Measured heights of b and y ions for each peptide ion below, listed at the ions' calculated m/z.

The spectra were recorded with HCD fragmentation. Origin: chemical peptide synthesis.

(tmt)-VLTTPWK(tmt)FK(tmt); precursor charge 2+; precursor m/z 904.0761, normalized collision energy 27
329.24	67	b_1
376.28	26	y_1
442.32	49	b_2
523.34	23	y_2
543.37	48	b_3
582.37	24	y_5^2+
632.89	15	y_6^2+
642.91	11	b_7^2+
644.42	100	b_4
683.42	8	y_7^2+
716.44	15	b_8^2+
739.96	37	y_8^2+
880.60	11	y_3
927.55	11	b_6
1163.73	92	y_5
1264.78	22	y_6
1284.81	9	b_7
1365.83	27	y_7
1431.88	13	b_8
1478.91	24	y_8

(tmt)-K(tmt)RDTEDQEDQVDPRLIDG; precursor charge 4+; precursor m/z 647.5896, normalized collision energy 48
191.07	8	y_2
248.51	2	b_2^3+
286.86	9	b_3^3+
294.22	2	b_1^2+
320.54	2	b_4^3+
363.55	10	b_5^3+
372.27	5	b_2^2+
401.90	86	b_6^3+
429.78	14	b_3^2+
444.58	7	b_7^3+
487.60	2	b_8^3+
525.94	5	b_9^3+
544.83	13	b_5^2+
573.34	3	y_5
587.43	2	b_1
602.34	66	b_6^2+
666.37	8	b_7^2+
670.39	100	y_6
730.89	4	b_8^2+
788.40	12	b_9^2+
852.43	1	b_10^2+

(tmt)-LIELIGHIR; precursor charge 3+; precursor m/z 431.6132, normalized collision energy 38
175.12	20	y_1
213.13	10	y_3^2+
241.65	7	y_4^2+
288.20	12	y_2
298.19	3	y_5^2+
343.25	39	b_1
425.26	12	y_3
456.34	45	b_2
482.28	75	y_4
585.38	100	b_3
595.37	27	y_5
698.46	23	b_4
708.45	6	y_6
837.49	1	y_7

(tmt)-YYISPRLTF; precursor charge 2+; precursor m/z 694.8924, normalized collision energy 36
166.09	12	y_1
267.13	19	y_2
393.23	58	b_1
505.29	43	b_6^2+
536.32	2	y_4
556.30	71	b_2
561.83	4	b_7^2+
612.35	9	b_8^2+
633.37	28	y_5
669.38	69	b_3
720.40	23	y_6
756.41	100	b_4
833.49	29	y_7
853.47	4	b_5
996.55	53	y_8

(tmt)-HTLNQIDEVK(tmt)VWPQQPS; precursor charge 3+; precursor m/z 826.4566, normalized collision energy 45
106.05	12	y_1
184.12	2	b_1^2+
203.10	100	y_2
234.64	3	b_2^2+
291.18	3	b_3^2+
331.16	4	y_3
348.21	26	b_4^2+
367.23	61	b_1
412.23	21	b_5^2+
468.28	45	b_2
468.78	1	b_6^2+
526.29	4	b_7^2+
556.27	3	y_5
581.36	25	b_3
590.81	2	b_8^2+
695.40	33	b_4
818.97	15	b_10^2+
823.46	22	b_5
868.51	3	b_11^2+
936.55	4	b_6
1051.57	13	b_7
1180.62	8	b_8
1279.68	5	b_9